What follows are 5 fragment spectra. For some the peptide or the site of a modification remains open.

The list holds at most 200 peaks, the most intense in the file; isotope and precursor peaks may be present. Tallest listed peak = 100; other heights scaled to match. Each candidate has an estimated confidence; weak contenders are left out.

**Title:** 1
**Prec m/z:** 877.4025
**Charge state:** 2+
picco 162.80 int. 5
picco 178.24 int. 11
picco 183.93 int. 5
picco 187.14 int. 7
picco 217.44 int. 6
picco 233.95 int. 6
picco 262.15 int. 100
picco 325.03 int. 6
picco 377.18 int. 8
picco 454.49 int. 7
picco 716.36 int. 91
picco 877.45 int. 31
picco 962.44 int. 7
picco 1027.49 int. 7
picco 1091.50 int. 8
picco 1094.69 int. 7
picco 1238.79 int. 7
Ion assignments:
262.15 → y2+ +SR
377.18 → y3+ +N(deam)
716.36 → y6+ +PLE
1091.50 → y9+ +EM(ox)V
187.14 → a2+
Rank 1: LTTTDMEM(ox)VPLEN(deam)SR [leaning, 75%]; LTTTDM(ox)EMVPLEN(deam)SR [doubtful, 10%]; anything else [doubtful, 15%]

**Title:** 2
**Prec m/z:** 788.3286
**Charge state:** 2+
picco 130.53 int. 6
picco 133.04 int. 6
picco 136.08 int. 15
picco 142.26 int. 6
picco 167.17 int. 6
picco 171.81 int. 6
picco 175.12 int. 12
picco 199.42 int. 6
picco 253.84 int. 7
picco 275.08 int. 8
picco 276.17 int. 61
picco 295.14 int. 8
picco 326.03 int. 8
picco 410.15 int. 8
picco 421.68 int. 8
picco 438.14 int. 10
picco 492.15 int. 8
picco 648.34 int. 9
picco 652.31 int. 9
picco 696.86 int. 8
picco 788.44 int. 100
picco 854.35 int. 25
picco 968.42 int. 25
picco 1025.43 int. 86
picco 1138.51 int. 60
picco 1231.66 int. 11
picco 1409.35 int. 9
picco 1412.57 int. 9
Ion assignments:
175.12 → y1+ +R
276.17 → y2+ +T
652.31 → y5+ +NFD
854.35 → y7+ +SN(deam)
968.42 → y8+ +N
1025.43 → y9+ +G
1138.51 → y10+ +L
1412.57 → y13+ +GGC(cam)
438.14 → b4+
410.15 → a4+
133.04 → imm(C(cam))
136.08 → imm(Y)
Rank 1: YGGC(cam)LGNSN(deam)NFDTR [fairly confident, 85%]; YGGC(cam)LGNSNN(deam)FDTR [doubtful, 10%]

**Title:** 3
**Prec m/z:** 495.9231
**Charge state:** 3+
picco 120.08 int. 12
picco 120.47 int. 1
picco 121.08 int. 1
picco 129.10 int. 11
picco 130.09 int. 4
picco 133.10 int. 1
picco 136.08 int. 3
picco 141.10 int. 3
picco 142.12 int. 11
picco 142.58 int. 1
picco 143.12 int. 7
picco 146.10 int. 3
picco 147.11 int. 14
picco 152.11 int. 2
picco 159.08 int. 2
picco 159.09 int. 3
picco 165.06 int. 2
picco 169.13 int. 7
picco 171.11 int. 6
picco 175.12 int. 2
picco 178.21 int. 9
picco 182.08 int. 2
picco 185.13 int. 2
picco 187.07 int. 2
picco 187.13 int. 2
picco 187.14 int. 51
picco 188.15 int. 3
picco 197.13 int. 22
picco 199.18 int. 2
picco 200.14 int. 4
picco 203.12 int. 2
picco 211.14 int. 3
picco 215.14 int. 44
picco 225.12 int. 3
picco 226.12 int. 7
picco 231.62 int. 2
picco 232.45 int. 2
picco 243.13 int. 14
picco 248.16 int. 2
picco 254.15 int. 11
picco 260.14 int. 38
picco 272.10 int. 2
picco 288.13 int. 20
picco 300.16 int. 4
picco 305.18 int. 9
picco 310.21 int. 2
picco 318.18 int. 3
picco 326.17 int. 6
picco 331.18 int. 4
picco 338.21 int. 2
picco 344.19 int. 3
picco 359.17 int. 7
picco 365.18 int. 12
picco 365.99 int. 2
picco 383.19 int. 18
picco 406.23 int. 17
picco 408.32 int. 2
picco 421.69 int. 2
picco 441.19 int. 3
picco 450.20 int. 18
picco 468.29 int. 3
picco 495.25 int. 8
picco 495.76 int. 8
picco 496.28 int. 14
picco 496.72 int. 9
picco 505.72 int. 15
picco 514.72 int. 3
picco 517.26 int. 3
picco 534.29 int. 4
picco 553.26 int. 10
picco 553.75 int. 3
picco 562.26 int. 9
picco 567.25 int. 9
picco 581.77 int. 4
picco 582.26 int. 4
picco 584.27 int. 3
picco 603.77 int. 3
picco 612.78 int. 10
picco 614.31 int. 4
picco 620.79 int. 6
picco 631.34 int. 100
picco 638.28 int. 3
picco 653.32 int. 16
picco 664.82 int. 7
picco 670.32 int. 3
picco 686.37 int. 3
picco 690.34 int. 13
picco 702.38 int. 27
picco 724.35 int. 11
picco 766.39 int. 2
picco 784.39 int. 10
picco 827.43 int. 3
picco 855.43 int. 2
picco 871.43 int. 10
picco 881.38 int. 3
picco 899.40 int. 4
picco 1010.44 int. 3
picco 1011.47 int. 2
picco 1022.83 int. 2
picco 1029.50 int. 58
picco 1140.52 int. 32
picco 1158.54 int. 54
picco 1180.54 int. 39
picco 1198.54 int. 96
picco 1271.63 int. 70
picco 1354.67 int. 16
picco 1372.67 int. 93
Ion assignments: none
Rank 1: none found

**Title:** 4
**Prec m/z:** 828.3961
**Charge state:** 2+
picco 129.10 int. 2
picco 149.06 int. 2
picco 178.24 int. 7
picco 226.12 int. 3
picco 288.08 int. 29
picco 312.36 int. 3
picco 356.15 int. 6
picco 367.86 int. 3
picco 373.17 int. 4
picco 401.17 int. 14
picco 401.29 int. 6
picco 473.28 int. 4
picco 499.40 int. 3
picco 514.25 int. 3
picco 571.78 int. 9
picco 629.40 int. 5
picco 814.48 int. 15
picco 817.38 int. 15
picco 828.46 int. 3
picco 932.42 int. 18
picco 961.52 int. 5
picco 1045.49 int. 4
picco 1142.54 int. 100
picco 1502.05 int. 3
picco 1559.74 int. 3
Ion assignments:
473.28 → y4+
817.38 → y7+ +NDD
932.42 → y8+ +N(deam)
1045.49 → y9+ +I
1142.54 → y10+ +P
571.78 → y10++
288.08 → b3+ +DGD
401.17 → b4+ +L
514.25 → b5+ +L
373.17 → a4+
Rank 1: DGDLLPIN(deam)NDDNLAR [confident, 98%]

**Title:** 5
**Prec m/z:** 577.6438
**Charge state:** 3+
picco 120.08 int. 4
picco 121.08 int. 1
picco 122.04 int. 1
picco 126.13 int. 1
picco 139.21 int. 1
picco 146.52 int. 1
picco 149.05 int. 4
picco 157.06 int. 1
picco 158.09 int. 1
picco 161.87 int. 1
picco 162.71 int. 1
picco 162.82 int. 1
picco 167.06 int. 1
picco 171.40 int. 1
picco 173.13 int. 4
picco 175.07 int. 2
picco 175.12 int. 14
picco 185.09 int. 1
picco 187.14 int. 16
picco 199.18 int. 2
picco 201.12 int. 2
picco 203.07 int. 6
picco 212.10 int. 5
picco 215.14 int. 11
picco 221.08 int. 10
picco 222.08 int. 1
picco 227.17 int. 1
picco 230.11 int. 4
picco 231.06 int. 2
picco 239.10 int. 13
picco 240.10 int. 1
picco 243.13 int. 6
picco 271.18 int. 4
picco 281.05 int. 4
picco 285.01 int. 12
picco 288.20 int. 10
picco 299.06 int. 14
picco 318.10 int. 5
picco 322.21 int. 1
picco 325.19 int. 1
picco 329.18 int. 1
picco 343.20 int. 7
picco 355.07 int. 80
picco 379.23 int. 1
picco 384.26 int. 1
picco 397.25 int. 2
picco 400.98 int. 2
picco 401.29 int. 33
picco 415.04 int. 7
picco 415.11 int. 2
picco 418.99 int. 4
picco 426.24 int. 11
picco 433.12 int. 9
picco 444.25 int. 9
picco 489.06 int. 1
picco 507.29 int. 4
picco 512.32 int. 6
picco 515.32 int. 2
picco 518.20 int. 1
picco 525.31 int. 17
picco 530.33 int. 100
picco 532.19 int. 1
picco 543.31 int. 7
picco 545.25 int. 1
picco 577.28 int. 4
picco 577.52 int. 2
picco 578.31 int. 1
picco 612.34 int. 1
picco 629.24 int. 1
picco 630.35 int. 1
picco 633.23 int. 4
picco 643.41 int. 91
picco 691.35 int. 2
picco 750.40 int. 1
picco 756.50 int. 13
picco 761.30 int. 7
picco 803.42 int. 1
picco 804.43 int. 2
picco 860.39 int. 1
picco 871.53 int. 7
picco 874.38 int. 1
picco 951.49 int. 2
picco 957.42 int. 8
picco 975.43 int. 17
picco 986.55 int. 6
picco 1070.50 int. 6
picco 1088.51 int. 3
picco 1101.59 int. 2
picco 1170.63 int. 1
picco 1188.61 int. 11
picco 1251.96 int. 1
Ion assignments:
175.12 → y1+ +R
288.20 → y2+ +I
401.29 → y3+ +L
530.33 → y4+ +E
643.41 → y5+ +L
322.21 → y5++
756.50 → y6+ +L
871.53 → y7+ +D
986.55 → y8+ +D
1188.61 → y10+ +SD
215.14 → b2+ +TL
343.20 → b3+ +Q
444.25 → b4+ +T
543.31 → b5+ +V
630.35 → b6+ +S
975.43 → b9+ +DDD
1088.51 → b10+ +L
158.09 → y1-NH3+
271.18 → y2-NH3+
512.32 → y4-H2O+
325.19 → b3-H2O+
426.24 → b4-H2O+
525.31 → b5-H2O+
612.34 → b6-H2O+
957.42 → b9-H2O+
1070.50 → b10-H2O+
187.14 → a2+
515.32 → a5+
173.13 → internal-TV-CO
175.07 → internal-SD-CO
199.18 → internal-LL-CO
201.12 → internal-TV
203.07 → internal-SD
212.10 → internal-QT-H2O
227.17 → internal-LL
230.11 → internal-QT
231.06 → internal-DD
243.13 → internal-LE
318.10 → internal-SDD
329.18 → internal-QTV
433.12 → internal-SDDD
Rank 1: TLQTVSDDDLLELIR [confident, 99%]
Termini: one end was not made by the enzyme

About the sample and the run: The study covers Spodoptera frugiperda and Trichoplusia ni. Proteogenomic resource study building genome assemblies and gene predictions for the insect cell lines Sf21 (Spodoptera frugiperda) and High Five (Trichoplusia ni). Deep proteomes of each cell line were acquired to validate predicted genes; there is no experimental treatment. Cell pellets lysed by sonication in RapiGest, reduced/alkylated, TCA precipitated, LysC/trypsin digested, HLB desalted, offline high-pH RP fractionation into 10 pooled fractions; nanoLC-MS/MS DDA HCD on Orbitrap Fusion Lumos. Enzymatic digestion was performed using trypsin. Fragment peaks have been charge-reduced to 1+ wherever their charge could be determined.